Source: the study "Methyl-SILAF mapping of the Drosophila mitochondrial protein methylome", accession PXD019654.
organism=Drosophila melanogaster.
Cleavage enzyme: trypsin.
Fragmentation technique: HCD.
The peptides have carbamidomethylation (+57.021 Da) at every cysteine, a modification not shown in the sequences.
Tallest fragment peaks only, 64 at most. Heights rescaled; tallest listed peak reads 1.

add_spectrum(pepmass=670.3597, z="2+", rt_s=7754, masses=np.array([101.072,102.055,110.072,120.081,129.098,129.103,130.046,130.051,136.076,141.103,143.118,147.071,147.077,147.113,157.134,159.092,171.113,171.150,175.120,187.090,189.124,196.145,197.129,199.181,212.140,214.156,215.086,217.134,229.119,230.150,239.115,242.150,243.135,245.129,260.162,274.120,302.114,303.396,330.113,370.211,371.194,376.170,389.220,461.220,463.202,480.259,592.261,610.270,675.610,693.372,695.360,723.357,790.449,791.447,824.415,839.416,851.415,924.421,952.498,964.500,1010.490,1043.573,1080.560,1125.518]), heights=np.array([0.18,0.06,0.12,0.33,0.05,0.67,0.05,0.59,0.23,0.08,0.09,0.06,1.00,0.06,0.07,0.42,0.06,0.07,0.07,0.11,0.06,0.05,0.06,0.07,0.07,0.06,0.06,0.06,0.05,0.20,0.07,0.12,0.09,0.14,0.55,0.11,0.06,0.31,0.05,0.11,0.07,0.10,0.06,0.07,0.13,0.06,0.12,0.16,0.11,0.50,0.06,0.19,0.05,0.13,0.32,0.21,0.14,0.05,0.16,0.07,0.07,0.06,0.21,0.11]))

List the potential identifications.
TKPFMSFIQLQ (prob. 99%)

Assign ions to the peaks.
147.077: y1+; 260.162: y2+; 230.150: b2+; 839.416: b7+; 952.498: b8+; 1080.560: b9+; 130.051: y1-NH3+; 242.150: y2-H2O+; 243.135: y2-NH3+; 370.211: y3-H2O+; 371.194: y3-NH3+; 212.140: b2-H2O+; 376.170: PFM internal; 389.220: FIQ internal; 463.202: PFMS internal; 610.270: PFMSF internal; 723.357: PFMSFI internal; 101.072: imm. Q; 120.081: imm. F

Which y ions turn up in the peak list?
y1 and y2.

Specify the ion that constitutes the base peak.
m/z 147.077 represents y1+, namely the last residue (Q), charge 1+.

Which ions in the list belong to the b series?
b2, b7, b8 and b9.

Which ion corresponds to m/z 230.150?
The identity of the m/z 230.150 peak is b2+: the first 2 residues (TK), charge 1+.